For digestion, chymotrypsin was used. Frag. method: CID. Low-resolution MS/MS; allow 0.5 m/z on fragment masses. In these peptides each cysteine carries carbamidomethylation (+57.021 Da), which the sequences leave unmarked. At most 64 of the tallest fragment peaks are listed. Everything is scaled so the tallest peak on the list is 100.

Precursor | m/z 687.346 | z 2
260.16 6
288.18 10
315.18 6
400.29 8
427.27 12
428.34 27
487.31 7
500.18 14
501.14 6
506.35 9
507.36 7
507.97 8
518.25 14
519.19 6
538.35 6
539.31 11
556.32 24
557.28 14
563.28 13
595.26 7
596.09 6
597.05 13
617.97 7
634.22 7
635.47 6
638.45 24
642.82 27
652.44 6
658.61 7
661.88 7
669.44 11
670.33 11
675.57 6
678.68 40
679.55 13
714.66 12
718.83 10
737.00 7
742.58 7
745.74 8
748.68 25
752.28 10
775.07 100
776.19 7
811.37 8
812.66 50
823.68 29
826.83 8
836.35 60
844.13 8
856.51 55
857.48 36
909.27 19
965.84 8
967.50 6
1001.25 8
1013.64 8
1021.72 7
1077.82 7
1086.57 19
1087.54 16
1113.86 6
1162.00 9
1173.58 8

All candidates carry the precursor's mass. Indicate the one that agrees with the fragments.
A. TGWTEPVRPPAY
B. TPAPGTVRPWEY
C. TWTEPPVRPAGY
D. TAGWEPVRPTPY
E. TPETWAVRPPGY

C
Ion types: b and y; matched: 2 for A, 1 for B, 10 for C, 1 for D and 1 for E.

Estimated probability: 99%
Assigned peaks:
ion	m/z
y8	856.51
parent-H2O^2	678.68
y8+i	857.48
y10	1086.57
y10+i	1087.54
b4	518.25
b4-H2O	500.18
b11^2 or b5-H2O	597.05
y5	563.28
b2	288.18
b7	811.37
b4-H2O+i	501.14
a2	260.16
b4+i	519.19